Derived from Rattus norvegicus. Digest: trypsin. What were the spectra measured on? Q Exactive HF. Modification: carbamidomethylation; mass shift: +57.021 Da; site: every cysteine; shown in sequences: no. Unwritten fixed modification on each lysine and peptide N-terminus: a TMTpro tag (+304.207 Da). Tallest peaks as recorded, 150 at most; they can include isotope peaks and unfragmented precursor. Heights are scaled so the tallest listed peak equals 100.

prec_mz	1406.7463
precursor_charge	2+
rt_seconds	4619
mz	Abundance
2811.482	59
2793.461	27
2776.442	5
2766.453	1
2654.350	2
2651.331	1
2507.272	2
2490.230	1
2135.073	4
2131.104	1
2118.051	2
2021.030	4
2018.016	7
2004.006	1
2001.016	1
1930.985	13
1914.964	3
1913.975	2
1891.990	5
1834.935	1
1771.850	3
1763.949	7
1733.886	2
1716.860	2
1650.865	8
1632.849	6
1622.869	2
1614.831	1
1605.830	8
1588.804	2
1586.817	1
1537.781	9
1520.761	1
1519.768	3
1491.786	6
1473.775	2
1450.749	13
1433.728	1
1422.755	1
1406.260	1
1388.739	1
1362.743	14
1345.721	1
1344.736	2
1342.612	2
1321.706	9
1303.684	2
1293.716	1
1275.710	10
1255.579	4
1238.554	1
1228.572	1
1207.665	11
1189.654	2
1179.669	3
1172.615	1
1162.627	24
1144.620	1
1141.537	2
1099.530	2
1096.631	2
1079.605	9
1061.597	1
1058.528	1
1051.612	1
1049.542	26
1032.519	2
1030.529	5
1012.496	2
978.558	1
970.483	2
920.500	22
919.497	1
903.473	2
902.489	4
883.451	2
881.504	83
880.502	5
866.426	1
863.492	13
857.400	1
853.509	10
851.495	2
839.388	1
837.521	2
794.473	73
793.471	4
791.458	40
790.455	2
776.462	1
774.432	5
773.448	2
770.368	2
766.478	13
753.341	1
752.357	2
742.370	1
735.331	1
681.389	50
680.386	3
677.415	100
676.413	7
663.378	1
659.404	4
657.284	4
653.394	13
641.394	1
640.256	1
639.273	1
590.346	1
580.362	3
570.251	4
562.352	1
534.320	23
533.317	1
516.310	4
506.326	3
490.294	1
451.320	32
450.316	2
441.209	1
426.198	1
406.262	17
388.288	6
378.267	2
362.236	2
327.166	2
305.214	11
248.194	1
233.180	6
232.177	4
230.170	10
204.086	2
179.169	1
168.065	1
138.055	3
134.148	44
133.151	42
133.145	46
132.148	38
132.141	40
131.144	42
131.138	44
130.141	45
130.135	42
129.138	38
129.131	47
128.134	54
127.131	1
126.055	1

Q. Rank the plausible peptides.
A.
- TQFLSPTQNESLLEENPEK (almost certain, 99%)

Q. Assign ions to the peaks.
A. tag reporter 127.13, tag reporter 128.13, tag reporter 129.13, tag reporter 129.14, tag reporter 130.14, tag reporter 130.14, tag reporter 131.14, tag reporter 131.14, tag reporter 132.14, tag reporter 132.15, tag reporter 133.15, tag reporter 133.15, tag reporter 134.15, whole tag 305.21, internal PTQ 327.17, a1 378.27, b1 406.26, internal PTQN 441.21, y1 451.32, a2 506.33, b2-H2O 516.31, b2 534.32, y2-H2O 562.35, internal PTQNE 570.25, y2 580.36, a3 653.39, internal PTQNES 657.28, y3-H2O 659.40, b3-H2O 663.38, y3 677.42, b3 681.39, a4 766.48, y4-H2O 773.45, y4-NH3 774.43, b4-H2O 776.46, y4 791.46, b4 794.47, a5 853.51, b5-H2O 863.49, b5 881.50, y5-H2O 902.49, y5-NH3 903.47, y5 920.50, b6 978.56, y6-NH3 1032.52, y6 1049.54, a7 1051.61, b7-H2O 1061.60, b7 1079.61, y7-H2O 1144.62, y7 1162.63, a8 1179.67, b8-H2O 1189.65, b8 1207.67, y8 1275.71, a9 1293.72, b9-H2O 1303.68, b9 1321.71, y9-H2O 1344.74, y9-NH3 1345.72, y9 1362.74, a10 1422.76, b10-NH3 1433.73, b10 1450.75, y10-H2O 1473.78, y10 1491.79, b11-H2O 1519.77, b11-H2O 13C 1520.76, b11 1537.78, y11-NH3 1588.80, y11 1605.83, a12 1622.87, b12-H2O 1632.85, b12 1650.87, y12-NH3 1716.86, y12 1733.89, b13 1763.95, y13 1834.94, y14-H2O 1913.98, y14-NH3 1914.96, y15-H2O 2001.02, b15-H2O 2004.01, b16-H2O 2118.05

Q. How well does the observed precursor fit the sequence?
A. Referenced to the computed m/z of 1406.7467, the error is -0.2 ppm.

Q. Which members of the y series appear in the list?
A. y1, y2, y3, y4, y5, y6, y7, y8, y9, y10, y11, y12 and y13.

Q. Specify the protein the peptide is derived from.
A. AP-3 complex subunit beta (Ap3b2, A0ABK0LE23), residues 292 to 310 (shared; other genes: 1).